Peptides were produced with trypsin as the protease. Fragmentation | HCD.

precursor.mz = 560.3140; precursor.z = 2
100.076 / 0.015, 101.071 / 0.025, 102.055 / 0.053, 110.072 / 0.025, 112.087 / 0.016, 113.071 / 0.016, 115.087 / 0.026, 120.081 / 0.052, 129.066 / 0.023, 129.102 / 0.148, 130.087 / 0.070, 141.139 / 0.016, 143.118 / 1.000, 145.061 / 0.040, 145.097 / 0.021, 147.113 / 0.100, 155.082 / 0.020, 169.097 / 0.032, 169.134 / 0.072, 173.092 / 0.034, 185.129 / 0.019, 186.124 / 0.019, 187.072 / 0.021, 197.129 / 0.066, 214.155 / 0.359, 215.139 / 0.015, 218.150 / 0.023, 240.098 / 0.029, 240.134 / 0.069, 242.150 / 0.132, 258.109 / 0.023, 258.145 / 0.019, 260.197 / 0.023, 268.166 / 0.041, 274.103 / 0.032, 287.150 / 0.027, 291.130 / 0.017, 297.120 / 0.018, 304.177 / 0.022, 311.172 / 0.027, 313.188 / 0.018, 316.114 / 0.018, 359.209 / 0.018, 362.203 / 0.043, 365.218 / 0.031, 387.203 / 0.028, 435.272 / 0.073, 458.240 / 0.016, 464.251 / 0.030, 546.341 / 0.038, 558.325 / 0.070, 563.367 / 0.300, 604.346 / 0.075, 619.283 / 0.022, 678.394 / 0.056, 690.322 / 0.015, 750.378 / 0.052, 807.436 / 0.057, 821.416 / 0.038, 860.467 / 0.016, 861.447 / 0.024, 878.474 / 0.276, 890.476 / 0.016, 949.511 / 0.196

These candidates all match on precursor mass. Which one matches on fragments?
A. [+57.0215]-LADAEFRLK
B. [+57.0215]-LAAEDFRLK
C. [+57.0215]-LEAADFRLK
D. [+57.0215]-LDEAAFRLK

The answer is B, [+57.0215]-LAAEDFRLK. b and y ion matches: 6 for A, 9 for B, 5 for C and 4 for D.

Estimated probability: 0.85
Ion assignments: 102.055 imm(E) | 112.087 imm(R-NH3) | 120.081 imm(F) | 129.102 y1-H2O | 130.087 y1-NH3 | 143.118 a1 | 147.113 y1 | 214.155 a2 | 242.150 b2 | 260.197 y2 | 304.177 internal FR | 313.188 b3 | 316.114 internal AED | 546.341 y4-NH3 | 563.367 y4 | 678.394 y5 | 807.436 y6 | 860.467 y7-H2O | 861.447 y7-NH3 | 878.474 y7 | 949.511 y8